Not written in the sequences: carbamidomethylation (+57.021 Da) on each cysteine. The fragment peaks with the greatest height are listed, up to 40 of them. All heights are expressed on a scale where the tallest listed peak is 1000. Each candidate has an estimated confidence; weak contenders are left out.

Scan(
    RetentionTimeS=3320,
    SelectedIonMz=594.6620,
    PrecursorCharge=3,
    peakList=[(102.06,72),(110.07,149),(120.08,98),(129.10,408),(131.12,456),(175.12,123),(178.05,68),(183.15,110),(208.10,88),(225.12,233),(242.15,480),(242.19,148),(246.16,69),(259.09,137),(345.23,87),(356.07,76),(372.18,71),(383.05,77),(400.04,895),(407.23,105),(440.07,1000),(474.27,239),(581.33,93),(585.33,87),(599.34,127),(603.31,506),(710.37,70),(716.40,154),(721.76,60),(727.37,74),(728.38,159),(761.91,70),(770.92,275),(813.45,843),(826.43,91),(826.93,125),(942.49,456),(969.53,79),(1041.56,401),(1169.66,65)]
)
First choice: LQEELKVEPLEEVAR, near certain
Elemental formula: C78H132N20O27
Precursor mass error: +4.0 ppm
Share of listed intensity explained: 57%
Bond coverage: 11 of 14
Marked peaks:
  813.45 y7+
  603.31 y5+
  242.15 b2+
  942.49 y8+
  1041.56 y9+
  770.92 y13++
  474.27 y4+
  225.12 b2-NH3+
  716.40 y6+
  242.19 internal LK
  259.09 internal EE
  826.93 y14-NH3++ iso1
  175.12 y1+
  407.23 y7++
  581.33 b10-H2O++
  826.43 y14-NH3++
  585.33 y10++
  345.23 y3+
  969.53 b8+
  102.06 imm(E)
  372.18 internal EEL
  710.37 b12-H2O++
  761.91 y13-H2O++
  246.16 y2+
  1169.66 y10+

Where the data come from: Sample organism: Homo sapiens. Sample conditions: strain: U2OS; material: cells; method: Q Exactive HF. The protein sample was treated with trypsin for digestion. The spectra were recorded with HCD fragmentation.